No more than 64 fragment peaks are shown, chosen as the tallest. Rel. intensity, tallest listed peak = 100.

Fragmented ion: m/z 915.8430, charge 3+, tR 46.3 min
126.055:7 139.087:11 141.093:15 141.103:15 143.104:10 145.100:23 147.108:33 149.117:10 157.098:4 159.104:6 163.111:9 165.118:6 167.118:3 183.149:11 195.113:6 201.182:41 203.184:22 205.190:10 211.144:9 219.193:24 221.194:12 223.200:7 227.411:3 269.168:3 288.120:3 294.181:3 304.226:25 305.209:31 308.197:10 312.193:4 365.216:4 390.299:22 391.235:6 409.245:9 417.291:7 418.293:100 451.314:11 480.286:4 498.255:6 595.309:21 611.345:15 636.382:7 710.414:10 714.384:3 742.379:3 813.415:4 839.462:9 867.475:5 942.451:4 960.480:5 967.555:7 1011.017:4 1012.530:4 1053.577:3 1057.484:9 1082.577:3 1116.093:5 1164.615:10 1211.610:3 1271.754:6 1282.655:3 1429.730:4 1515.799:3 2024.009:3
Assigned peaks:
y1 +K[+304.2054]: 451.314
y2 +C[+57.0215]: 611.345
y3 +V: 710.414
y4 +E: 839.462
y5 +K[+304.2054]: 1271.754
y5 2+: 636.382
y9 2+: 867.475
y12 2+ +TAD: 1011.017
y14 2+ +PL: 1116.093
y15 2+ +P: 1164.615
b1 +[+304.2054]-L: 418.293
a1: 390.299
int. PLT-H2O: 294.181
int. PPL: 308.197
int. PLT: 312.193
int. PPLT: 409.245
int. PLTAD: 498.255
int. PPLTAD: 595.309
whole tag: 305.209
Candidate sequences:
  [+304.2054]-LPPLTADFAEDK[+304.2054]EVC[+57.0215]K[+304.2054] (prob. 99%)
Mods: an iTRAQ 8-plex tag on the N-terminus, an iTRAQ 8-plex tag on K12, carbamidomethylation on C15 and an iTRAQ 8-plex tag on K16 | Calculated monoisotopic mass: 2744.5187 Da | Mass error: -4.2 ppm | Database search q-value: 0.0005 | Observed mass: 2744.507 Da | Cleavage: one end was not made by the enzyme | Order not fixed by the main ion series: P3-L4, T5-D7, F8-D11

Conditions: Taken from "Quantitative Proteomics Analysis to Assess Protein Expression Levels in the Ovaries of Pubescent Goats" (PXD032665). The sample originates from Capra hircus. The sample: strain: Anhui white goat; material: ovary; itraq mix: prepubertal and pubertal ovaries. The proteins were cleaved with trypsin. The mass spectrometer was Q Exactive HF.